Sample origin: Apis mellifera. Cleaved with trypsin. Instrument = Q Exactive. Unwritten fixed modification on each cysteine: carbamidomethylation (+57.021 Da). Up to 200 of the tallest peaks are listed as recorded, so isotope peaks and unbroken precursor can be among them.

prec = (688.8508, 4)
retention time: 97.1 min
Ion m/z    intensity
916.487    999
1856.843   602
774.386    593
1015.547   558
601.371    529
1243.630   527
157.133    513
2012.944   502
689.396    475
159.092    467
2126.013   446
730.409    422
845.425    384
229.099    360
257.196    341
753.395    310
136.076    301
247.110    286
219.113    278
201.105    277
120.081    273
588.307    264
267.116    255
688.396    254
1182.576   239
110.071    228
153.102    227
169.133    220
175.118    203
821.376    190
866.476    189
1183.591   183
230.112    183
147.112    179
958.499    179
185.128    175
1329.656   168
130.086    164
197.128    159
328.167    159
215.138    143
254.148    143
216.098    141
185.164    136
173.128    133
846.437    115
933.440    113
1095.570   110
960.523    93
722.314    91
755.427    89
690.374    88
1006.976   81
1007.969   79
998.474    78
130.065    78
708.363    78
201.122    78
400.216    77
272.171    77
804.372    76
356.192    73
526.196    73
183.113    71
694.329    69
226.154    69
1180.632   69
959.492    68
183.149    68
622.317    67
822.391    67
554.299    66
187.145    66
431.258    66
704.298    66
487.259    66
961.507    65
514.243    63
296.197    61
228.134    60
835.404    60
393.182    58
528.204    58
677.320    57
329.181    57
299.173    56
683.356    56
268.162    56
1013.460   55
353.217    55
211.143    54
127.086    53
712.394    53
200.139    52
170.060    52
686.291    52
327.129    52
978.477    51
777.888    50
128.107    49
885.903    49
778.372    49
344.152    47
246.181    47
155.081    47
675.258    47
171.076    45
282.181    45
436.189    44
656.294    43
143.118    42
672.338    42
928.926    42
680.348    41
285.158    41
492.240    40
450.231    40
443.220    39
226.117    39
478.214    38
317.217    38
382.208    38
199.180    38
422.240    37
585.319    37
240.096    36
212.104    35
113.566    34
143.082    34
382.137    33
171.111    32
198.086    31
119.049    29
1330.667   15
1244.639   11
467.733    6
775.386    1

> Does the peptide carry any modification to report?
No, nothing to report.

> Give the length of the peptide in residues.
Its length is 25 residues.

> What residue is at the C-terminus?
Arginine, symbol R.

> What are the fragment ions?
175.118 = y1+; 272.171 = y2+; 487.259 = y4+; 588.307 = y5+; 774.386 = y6+; 845.425 = y7+; 958.499 = y8+; 1095.570 = y9+; 1182.576 = y10+; 1329.656 = y11+; 1856.843 = y16+; 928.926 = y16++; 978.477 = y17++; 2012.944 = y18+; 1006.976 = y18++; 2126.013 = y19+; 185.128 = b2+; 299.173 = b3+; 400.216 = b4+; 356.192 = y3-NH3+; 998.474 = y18-NH3++; 382.208 = b4-H2O+; 157.133 = a2+; 329.181 = internal LNT; 344.152 = internal NTQ; 443.220 = internal NTQV; 110.071 = immonium H; 120.081 = immonium F; 159.092 = immonium W; 775.386 = y6+ 13C; 1330.667 = y11+ 13C

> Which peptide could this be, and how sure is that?
ALNTQVIGVSTDSHFSHLAWTNTPR - 99%
Likely also present: YMSSGPVVPMVWEGLNAVK/3 at m/z 688.68, with 147.112 = y1+; 246.181 = y2+; 317.217 = y3+; 431.258 = y4+; 526.196 = b5+; 722.314 = b7+; 730.409 = y7+; 821.376 = b8+; 916.487 = y8+; 1015.547 = y9+